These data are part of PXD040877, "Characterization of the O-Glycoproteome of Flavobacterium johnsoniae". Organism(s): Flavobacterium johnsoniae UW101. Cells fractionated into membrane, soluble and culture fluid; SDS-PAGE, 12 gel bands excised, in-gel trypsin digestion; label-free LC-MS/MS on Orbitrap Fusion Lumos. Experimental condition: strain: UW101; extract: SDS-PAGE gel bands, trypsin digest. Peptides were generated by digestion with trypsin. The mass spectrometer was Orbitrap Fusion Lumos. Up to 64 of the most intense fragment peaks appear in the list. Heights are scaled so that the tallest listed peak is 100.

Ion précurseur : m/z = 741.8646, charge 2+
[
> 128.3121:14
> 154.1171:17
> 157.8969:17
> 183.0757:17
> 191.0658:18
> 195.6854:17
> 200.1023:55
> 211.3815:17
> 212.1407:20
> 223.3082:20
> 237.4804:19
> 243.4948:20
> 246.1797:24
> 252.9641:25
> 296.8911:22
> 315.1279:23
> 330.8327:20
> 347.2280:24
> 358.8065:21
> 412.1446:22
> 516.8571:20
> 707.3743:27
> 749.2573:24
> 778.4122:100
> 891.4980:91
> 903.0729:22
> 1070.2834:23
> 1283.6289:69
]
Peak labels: {"y2 +VK": 246.1797, "y3 +T": 347.2280, "y6 +C[Carbamidomethyl]SL": 707.3743, "y7 +A": 778.4122, "y8 +I": 891.4980, "y11 +DNY": 1283.6289, "b2 +AQ": 200.1023, "b3 +D": 315.1279, "b2-NH3": 183.0757, "b4-NH3": 412.1446}
Putative peptide: AQDNYIAC[Carbamidomethyl]SLTVK
Estimated confidence: 0.99
PTMs: carbamidomethylation on C8; Molecular formula: C63H103N17O22S; Theoretical neutral mass: 1481.7184 Da; Share of listed intensity explained: 56%; Bonds covered: 7 of 12; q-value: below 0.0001; Protein match: GAF domain-containing protein-like protein (Fjoh_1447, A5FJZ4); Species: Flavobacterium johnsoniae; Neutral mass: 1481.715 Da; Residues the ladder does not order: A1-Q2, N4-Y5, C8-L10, V12-K13